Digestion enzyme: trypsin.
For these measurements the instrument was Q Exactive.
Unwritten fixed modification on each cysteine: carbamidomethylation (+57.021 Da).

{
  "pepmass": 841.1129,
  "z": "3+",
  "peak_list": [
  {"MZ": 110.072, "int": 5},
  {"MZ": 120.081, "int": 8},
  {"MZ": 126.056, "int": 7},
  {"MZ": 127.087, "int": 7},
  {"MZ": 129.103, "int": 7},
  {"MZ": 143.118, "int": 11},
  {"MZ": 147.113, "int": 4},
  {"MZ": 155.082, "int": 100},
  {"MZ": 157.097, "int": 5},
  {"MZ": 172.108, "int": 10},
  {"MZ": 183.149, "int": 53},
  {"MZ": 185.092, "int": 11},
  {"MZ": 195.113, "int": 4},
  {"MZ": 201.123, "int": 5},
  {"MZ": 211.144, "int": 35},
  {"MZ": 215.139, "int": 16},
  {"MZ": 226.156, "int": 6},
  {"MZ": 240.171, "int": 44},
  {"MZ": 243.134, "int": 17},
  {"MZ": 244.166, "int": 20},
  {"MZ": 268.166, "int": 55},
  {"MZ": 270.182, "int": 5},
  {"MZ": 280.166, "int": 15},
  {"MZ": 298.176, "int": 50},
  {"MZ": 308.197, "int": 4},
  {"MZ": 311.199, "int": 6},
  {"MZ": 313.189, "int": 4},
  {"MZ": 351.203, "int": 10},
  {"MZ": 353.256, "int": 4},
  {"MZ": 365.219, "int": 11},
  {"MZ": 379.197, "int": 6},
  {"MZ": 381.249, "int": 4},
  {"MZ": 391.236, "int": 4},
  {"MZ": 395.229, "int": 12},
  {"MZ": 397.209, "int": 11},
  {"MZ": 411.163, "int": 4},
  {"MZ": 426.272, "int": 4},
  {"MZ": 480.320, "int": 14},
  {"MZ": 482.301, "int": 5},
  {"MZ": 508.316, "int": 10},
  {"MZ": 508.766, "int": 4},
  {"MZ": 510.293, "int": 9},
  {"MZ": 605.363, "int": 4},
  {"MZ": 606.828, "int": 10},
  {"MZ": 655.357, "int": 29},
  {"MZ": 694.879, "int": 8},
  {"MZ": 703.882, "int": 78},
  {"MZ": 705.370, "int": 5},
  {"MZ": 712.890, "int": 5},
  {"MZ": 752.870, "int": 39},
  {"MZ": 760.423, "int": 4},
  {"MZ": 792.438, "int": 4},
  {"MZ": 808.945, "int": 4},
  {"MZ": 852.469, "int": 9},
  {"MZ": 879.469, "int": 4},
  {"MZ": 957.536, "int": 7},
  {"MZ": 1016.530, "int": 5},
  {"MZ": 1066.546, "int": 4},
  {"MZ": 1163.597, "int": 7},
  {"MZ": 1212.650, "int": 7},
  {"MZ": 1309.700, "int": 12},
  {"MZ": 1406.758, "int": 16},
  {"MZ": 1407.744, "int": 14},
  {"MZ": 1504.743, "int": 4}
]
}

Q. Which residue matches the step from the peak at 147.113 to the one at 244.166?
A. The difference is 97.053, which corresponds to proline (P), residue mass 97.053.

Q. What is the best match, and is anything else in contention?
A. {"LEPGIPISPLPPPVHSHASALS[Phospho]PK": "high"}

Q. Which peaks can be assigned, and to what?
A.
- 703.882: y14-H3PO4 2+
- 268.166: internal-PGI
- 298.176: internal-PIS
- 752.870: y14 2+
- 655.357: y13-H3PO4 2+
- 244.166: y2
- 243.134: b2
- 1406.758: y14-H3PO4
- 215.139: a2
- 280.166: internal-PIS-H2O
- 395.229: internal-PISP
- 1309.700: y13-H3PO4
- 397.209: b4
- 365.219: internal-PGIP
- 508.316: internal-PISPL
- 606.828: y12-H3PO4 2+
- 510.293: b5
- 852.469: y17-H3PO4 2+
- 129.103: y1-H2O
- 957.536: y19-H3PO4 2+
- 1212.650: y12-H3PO4
- 226.156: y2-H2O
- 379.197: b4-H2O
- 110.072: H immonium
- 482.301: a5
- 157.097: y3-H3PO4 2+
- 1016.530: y10-H3PO4
- 391.236: internal-PPPV
- 381.249: internal-GIPI
- 313.189: y3-H3PO4
- 411.163: y3
- 808.945: y16-H3PO4 2+
- 508.766: y10-H3PO4 2+
- 879.469: y9-H3PO4
- 147.113: y1
- 426.272: y4-H3PO4
- 1504.743: y14
- 308.197: internal-PLP
- 605.363: internal-PISPLP
- 760.423: y15-H3PO4 2+
- 792.438: y8-H3PO4

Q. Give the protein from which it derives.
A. BZIP transcription factor (NCU00223, U9W3A7), residues 192 to 215.

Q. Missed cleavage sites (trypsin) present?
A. No missed sites.